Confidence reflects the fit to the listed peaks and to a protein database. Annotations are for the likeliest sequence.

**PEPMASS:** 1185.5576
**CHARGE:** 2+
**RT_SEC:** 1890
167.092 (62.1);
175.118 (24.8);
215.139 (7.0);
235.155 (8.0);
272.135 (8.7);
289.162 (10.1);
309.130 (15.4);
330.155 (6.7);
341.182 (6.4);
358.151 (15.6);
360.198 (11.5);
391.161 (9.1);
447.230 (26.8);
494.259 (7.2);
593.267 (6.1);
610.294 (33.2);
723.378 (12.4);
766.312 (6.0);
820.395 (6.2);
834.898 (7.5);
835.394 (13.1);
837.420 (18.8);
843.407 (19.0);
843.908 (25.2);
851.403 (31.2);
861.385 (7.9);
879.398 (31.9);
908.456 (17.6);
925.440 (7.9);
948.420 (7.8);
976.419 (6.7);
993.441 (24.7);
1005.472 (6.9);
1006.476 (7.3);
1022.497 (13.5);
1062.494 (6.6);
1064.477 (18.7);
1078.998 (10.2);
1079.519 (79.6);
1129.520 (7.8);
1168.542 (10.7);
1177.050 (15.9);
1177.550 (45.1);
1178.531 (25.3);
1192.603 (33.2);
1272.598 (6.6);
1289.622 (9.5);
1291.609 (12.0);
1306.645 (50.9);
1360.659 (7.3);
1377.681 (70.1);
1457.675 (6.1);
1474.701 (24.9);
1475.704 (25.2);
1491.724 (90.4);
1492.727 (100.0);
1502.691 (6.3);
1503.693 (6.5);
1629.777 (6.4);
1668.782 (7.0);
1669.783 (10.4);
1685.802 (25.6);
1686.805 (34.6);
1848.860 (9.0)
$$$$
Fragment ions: 175.118 y1 +R | 289.162 y2 +N | 360.198 y3 +A | 447.230 y4 +S | 610.294 y5 +Y | 723.378 y6 +I | 837.420 y7 +N | 908.456 y8 +A | 1022.497 y9 +N | 1079.519 y10 +G | 1192.603 y11 +L | 1306.645 y12 +N | 1377.681 y13 +A | 1491.724 y14 +N | 1685.802 y15 +H[+57.0215] | 843.407 y15(2+) | 1848.860 y16 +Y | 1006.476 y17(2+) +Y | 215.139 b2 +LT | 879.398 b7 | 993.441 b8 +N | 1064.477 b9 +A | 1178.531 b10 +N | 1291.609 b11 +L | 272.135 y2-NH3 | 593.267 y5-NH3 | 820.395 y7-NH3 | 1005.472 y9-NH3 | 1062.494 y10-NH3 | 1289.622 y12-NH3 | 1360.659 y13-NH3 | 1474.701 y14-NH3 | 1668.782 y15-NH3 | 834.898 y15-NH3(2+) | 341.182 b4-H2O | 861.385 b7-H2O | 976.419 b8-NH3 | 851.403 a7 | 1177.050 precursor-NH3(2+) | 309.130 int. H[+57.0215]N | 330.155 int. YH[+57.0215]-CO | 358.151 int. YH[+57.0215] | 835.394 y15-NH3(2+) M+1 | 843.908 y15(2+) M+1 | 1475.704 y14-NH3 M+1 | 1492.727 y14 M+1 | 1669.783 y15-NH3 M+1 | 1686.805 y15 M+1
Match: LTGSYYH[+57.0215]NANLGNANIYSANR [90%]
Modifications: carbamidomethylation on H7; Chemical formula: C102H152N32O34; Calculated mass: 2369.1149 Da; Share of listed intensity explained: 83%; Bonds covered: 18 of 20; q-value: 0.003; Source protein: Porin (Fjoh_1779, A5FJ03); Protein's organism: Flavobacterium johnsoniae

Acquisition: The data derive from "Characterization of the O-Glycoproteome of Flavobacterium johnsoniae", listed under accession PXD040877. Source organism: Flavobacterium johnsoniae UW101. Recorded for this sample: strain: UW101; extract: SDS-PAGE gel bands, trypsin digest. Digested with trypsin. Instrument | Orbitrap Fusion Lumos.